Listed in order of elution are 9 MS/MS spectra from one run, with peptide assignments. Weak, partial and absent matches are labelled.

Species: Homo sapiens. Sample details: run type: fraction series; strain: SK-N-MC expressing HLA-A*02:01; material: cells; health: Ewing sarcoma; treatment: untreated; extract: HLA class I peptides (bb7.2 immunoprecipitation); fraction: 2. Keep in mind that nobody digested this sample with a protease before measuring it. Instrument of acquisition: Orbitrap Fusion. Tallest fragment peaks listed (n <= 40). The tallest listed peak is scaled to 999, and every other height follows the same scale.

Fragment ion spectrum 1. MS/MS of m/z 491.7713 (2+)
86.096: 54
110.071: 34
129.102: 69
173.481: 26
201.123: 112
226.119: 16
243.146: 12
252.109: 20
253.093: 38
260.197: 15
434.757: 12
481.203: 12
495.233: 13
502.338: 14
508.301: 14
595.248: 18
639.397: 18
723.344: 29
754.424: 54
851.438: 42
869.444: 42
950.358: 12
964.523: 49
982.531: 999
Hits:
1) DIDHNKKI - 99%
Modified residues: none
Chemical formula: C42H71N13O14
Monoisotopic mass: 981.5243 Da
Error: +3.8 ppm
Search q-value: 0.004
From protein: Filaggrin (FLG, P20930)
Peak labels:
86.096 L/I immonium
110.071 H immonium
201.123 a2
260.197 y2
481.203 b4
495.233 int DHNK
502.338 y4
508.301 int HNKK
595.248 b5
639.397 y5
723.344 b6
754.424 y6
851.438 b7
982.531 precursor

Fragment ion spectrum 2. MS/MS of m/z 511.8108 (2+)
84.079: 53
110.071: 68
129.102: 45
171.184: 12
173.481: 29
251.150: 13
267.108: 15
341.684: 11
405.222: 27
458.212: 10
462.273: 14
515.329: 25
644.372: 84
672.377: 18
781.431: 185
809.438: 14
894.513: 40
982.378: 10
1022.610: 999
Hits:
1) KLHEAVRAV - 98%
Modified residues: none
Chemical formula: C45H79N15O12
Monoisotopic mass: 1021.6033 Da
Error: +3.7 ppm
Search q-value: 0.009
From protein: Cullin-4A (CUL4A, Q13619)
Peak labels:
84.079 K-NH3 immonium
110.071 H immonium
515.329 y5
644.372 y6
781.431 y7
894.513 y8
1022.610 precursor

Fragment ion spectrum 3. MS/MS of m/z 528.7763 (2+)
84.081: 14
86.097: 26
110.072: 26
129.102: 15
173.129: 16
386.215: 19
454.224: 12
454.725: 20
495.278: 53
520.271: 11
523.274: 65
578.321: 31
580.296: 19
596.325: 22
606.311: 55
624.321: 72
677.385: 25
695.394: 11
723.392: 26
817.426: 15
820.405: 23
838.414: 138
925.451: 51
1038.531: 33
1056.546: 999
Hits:
1) RQTHTVDSL - 95%
Modified residues: none
Chemical formula: C43H73N15O16
Monoisotopic mass: 1055.5360 Da
Error: +2.0 ppm
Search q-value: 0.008
From protein: E3 ubiquitin-protein ligase UHRF1 (UHRF1, Q96T88)
Peak labels:
86.097 L/I immonium
110.072 H immonium
386.215 b3
454.224 b8-H2O(2+)
495.278 a4
523.274 b4
596.325 a5
606.311 b5-H2O
624.321 b5
695.394 a6
723.392 b6
820.405 b7-H2O
838.414 b7
925.451 b8
1056.546 precursor

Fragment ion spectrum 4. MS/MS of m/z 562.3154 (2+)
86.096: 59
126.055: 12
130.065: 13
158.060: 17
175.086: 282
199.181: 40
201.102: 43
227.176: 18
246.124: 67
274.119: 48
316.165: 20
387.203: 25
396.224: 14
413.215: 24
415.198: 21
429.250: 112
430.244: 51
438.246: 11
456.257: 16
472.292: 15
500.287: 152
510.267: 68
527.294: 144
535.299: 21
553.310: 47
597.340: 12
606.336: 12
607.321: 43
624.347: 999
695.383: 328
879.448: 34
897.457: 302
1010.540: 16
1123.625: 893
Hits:
1) RTELPASRPP - 90%
Modified residues: none
Chemical formula: C48H82N16O15
Monoisotopic mass: 1122.6146 Da
Error: +1.5 ppm
Peak labels:
86.096 L/I immonium
387.203 b3
438.246 y4-H2O
456.257 y4
472.292 a4
500.287 b4
510.267 y5-NH3
527.294 y5
553.310 precursor-H2O(2+)
597.340 b5
606.336 y6-H2O
607.321 y6-NH3
624.347 y6
1123.625 precursor

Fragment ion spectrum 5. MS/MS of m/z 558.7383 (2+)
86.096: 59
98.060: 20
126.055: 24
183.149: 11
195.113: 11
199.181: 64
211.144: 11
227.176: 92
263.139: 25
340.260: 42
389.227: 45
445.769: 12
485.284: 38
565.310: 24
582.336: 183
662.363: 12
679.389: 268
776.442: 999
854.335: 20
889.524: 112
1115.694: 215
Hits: no reliable match
Some peaks fit a peptide that may have been co-isolated: LLLPPPPRVGG (2+), giving b2 227.176, b3 340.260, y5 485.284, y6 582.336, y7 679.389, y8 776.442, y9 889.524

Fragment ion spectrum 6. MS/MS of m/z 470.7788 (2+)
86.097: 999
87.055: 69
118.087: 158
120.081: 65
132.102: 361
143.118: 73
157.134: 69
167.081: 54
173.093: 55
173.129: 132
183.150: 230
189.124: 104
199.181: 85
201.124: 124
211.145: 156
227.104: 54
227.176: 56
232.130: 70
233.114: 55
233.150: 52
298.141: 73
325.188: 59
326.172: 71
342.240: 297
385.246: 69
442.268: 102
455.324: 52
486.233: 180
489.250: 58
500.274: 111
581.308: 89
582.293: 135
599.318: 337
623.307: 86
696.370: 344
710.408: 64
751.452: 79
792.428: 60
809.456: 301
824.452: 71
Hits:
1) ATANQIPII - 90%
Modified residues: none
Chemical formula: C42H73N11O13
Monoisotopic mass: 939.5389 Da
Error: +4.4 ppm
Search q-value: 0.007
From protein: Muscleblind-like protein 1 (MBNL1, Q9NR56)
Peak labels:
86.097 L/I immonium
87.055 N immonium
132.102 y1
173.093 b2
183.150 int IP-CO
211.145 int IP
342.240 y3
455.324 y4
486.233 b5
581.308 b6-H2O
582.293 b6-NH3
599.318 b6
696.370 b7
792.428 b8-NH3
809.456 b8
Likely interfering peptide: LLDSAPLNV (2+), giving y1 118.087, b2 227.176, y2 232.130, y4 442.268, b5 500.274, b7 710.408, b8 824.452

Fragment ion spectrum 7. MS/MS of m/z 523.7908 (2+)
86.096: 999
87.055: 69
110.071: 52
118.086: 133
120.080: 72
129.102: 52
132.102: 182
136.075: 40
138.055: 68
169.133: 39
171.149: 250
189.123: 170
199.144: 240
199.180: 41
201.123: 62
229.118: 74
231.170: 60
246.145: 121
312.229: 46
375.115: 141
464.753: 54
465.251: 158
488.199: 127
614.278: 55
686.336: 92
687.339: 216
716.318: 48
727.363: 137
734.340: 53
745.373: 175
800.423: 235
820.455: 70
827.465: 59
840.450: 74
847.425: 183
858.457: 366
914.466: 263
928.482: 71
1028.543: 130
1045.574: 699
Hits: none found

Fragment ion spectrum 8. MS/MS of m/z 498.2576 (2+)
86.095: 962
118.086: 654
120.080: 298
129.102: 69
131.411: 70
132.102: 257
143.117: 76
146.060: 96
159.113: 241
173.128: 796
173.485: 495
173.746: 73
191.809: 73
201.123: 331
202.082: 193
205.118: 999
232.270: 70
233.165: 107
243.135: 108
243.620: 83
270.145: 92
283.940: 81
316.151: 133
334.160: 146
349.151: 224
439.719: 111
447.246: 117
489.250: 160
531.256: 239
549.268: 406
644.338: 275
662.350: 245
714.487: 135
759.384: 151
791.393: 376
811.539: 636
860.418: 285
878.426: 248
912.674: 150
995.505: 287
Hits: none found

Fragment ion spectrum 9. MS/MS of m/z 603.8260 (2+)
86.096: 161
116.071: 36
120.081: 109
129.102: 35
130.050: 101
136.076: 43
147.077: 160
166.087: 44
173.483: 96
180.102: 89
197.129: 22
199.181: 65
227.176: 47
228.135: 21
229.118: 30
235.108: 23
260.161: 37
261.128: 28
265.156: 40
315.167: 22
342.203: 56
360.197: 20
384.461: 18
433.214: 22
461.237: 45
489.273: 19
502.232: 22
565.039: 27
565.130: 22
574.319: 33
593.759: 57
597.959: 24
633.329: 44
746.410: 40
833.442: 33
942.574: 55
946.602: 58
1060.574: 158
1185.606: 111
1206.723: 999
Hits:
1) LLDFGSLSNLQ - 98%
Modified residues: none
Chemical formula: C54H87N13O18
Monoisotopic mass: 1205.6292 Da
Error: +6.8 ppm
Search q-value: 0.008
From protein: Small ribosomal subunit protein eS17 (RPS17, P08708)
Peak labels:
86.096 L/I immonium
120.081 F immonium
130.050 y1-NH3
147.077 y1
199.181 a2
227.176 b2
260.161 y2
315.167 int LSN
342.203 b3
461.237 y4
489.273 b4
574.319 y5
633.329 b6
746.410 b7
833.442 b8
1060.574 b10